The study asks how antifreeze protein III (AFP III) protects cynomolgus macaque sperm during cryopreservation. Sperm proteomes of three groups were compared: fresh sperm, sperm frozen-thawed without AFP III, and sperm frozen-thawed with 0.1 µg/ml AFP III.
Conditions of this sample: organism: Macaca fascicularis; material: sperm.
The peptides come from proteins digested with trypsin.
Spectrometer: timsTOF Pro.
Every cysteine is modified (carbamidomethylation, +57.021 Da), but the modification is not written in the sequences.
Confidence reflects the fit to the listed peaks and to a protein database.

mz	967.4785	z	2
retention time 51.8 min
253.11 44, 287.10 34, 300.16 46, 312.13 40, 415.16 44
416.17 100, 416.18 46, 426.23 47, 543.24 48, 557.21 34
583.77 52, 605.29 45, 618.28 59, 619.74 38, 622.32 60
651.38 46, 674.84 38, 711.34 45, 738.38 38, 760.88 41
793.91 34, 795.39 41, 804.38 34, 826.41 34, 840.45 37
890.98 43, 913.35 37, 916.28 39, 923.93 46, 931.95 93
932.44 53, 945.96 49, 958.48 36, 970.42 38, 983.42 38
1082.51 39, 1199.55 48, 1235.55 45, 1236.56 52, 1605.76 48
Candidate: HNITGVLMTDSDFVSAVK
Est. probability: 55%
Other possibilities: none close
Measured neutral mass: 1932.942 Da
Fragment matches: 1199.55 -> y(11), 622.32 -> b(6), 605.29 -> b(6)-NH3, 958.48 -> precursor-H2O^2+